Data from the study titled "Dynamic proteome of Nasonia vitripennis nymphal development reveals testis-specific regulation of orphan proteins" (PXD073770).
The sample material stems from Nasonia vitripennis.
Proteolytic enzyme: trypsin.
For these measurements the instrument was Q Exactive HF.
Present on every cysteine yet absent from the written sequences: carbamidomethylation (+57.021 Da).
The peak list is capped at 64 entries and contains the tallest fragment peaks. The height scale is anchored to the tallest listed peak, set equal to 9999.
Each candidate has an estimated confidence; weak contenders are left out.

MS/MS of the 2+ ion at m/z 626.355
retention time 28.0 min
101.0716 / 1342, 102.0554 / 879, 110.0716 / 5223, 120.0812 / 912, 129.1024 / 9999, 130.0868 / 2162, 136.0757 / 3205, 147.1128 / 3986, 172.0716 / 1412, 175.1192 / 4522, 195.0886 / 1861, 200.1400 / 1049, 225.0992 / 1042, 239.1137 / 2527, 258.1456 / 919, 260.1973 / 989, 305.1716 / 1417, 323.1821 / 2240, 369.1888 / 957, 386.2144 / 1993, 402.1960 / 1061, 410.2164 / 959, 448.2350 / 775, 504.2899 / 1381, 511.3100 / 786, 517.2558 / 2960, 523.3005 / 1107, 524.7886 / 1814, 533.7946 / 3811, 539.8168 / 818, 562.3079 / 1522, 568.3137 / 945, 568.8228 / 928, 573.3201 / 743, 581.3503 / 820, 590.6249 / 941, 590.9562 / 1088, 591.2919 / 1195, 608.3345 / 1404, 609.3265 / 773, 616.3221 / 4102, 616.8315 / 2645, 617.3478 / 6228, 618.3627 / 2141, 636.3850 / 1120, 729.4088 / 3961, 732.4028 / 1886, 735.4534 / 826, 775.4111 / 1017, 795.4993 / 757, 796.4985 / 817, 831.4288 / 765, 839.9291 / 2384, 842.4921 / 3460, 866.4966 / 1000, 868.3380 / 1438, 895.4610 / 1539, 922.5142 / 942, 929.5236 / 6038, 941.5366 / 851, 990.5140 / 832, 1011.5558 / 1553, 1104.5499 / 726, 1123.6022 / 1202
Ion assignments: 617.35 is precursor-H2O++, 929.52 is y8+, 110.07 is immonium H, 175.12 is y1+, 616.32 is y5+, 729.41 is y6+, 533.79 is y9++, 842.49 is y7+, 517.26 is y4+, 323.18 is b3+, 386.21 is y3+, 195.09 is internal GH, 524.79 is y9-H2O++, 562.31 is y10++, 305.17 is b3-H2O+, 1123.60 is y10+, 636.39 is b6+, 523.30 is b5+, 225.10 is internal HS, 866.50 is b8+, 410.22 is b4+, 369.19 is y3-NH3+, 735.45 is b7+
Rank 1: KGHSLLVMPNR
Match probability: 0.99
Lower-ranked matches: n/a
Modifications: none
Chemical formula: C54H94N18O14S
Monoisotopic mass: 1250.6918 Da
Intensity explained: 48%
Measured neutral mass: 1250.695 Da
Order not shown by the fragments: P9-N10